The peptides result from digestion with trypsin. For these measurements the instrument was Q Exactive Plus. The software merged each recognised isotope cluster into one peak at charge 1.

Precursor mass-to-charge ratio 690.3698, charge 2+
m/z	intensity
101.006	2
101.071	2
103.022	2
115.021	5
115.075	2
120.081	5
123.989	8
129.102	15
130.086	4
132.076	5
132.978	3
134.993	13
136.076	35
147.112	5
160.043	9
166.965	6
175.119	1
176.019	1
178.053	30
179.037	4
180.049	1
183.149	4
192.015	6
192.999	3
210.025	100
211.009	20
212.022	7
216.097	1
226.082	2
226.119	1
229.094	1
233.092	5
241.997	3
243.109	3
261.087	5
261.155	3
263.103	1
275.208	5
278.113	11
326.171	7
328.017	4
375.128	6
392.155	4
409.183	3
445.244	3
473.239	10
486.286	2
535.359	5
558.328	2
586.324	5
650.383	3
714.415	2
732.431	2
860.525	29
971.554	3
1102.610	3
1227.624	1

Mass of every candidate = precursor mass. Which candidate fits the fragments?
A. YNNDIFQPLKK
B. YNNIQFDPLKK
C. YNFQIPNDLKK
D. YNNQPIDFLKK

D, sequence YNNQPIDFLKK.

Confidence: 99%
Identified fragments: imm(Y) = 136.076 | y7 = 860.525 | y1-H2O = 129.102 | b2 = 278.113 | internal-PIDF = 473.239 | internal-PID = 326.171 | b3-NH3 = 375.128 | imm(F) = 120.081 | internal-PIDFL = 586.324 | y1 = 147.112 | y2 = 275.208 | y4 = 535.359 | b2-NH3 = 261.087 | b3 = 392.155 | y1-NH3 = 130.086 | y8-NH3 = 971.554 | y9 = 1102.610 | y5 = 650.383 | y8-NH3++ = 486.286 | internal-PIDFLK = 714.415 | imm(Q) = 101.071